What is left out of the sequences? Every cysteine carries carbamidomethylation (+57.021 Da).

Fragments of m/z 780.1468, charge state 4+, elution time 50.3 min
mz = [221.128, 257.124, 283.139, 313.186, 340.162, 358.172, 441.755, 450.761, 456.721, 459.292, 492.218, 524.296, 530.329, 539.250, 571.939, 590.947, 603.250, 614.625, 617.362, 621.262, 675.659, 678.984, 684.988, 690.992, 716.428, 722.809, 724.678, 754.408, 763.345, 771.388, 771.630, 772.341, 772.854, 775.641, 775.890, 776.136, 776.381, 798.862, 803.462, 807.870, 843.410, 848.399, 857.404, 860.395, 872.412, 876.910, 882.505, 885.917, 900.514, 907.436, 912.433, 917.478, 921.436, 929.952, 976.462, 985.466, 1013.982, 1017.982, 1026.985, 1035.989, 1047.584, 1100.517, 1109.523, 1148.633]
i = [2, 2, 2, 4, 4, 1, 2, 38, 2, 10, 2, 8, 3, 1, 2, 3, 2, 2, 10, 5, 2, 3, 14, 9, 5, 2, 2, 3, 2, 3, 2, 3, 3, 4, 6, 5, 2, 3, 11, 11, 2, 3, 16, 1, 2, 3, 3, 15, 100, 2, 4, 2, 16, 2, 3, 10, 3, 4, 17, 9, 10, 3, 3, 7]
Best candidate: EGPAHEPKFQYCVAVGAQTFPSVSAPSKK (good)
PTMs: only the fixed ones
Molecular formula: C140H213N37O42S
Calculated monoisotopic mass: 3116.5390 Da
Backbone bonds with an ion: 15 of 28
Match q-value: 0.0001
Source protein: Double-stranded RNA-specific adenosine deaminase (ADAR, P55265)
Residues: 638-666
Taxon: Homo sapiens
Measured neutral mass: 3116.558 Da
What each peak is: 459.292 [y4]; 530.329 [y5]; 617.362 [y6]; 716.428 [y7]; 803.462 [y8]; 900.514 [y9]; 450.761 [y9++]; 1047.584 [y10]; 524.296 [y10++]; 1148.633 [y11]; 917.478 [y18++]; 492.218 [b5]; 621.262 [b6]; 807.870 [b14++]; 857.404 [b15++]; 571.939 [b15+++]; 885.917 [b16++]; 590.947 [b16+++]; 921.436 [b17++]; 614.625 [b17+++]; 985.466 [b18++]; 1035.989 [b19++]; 690.992 [b19+++]; 1109.523 [b20++]; 882.505 [y9-H2O]; 441.755 [y9-H2O++]; 603.250 [b6-H2O]; 763.345 [b13-H2O++]; 798.862 [b14-H2O++]; 848.399 [b15-H2O++]; 876.910 [b16-H2O++]; 912.433 [b17-H2O++]; 1026.985 [b19-H2O++]; 1100.517 [b20-H2O++]; 775.641 [prec-H2O++++]; 775.890 [prec-NH3++++]; 257.124 [internal GAQ]; 313.186 [internal PSK]; 358.172 [internal GAQT]; 776.136 [prec-NH3++++ M+1]; 776.381 [prec-NH3++++ M+2]

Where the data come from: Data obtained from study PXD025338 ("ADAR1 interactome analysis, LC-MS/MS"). The sample was obtained from Homo sapiens. Experimental condition: strain: HEK-293T; material: cells. Proteins were digested with trypsin. Spectra were acquired by HCD fragmentation; the instrument was Q Exactive.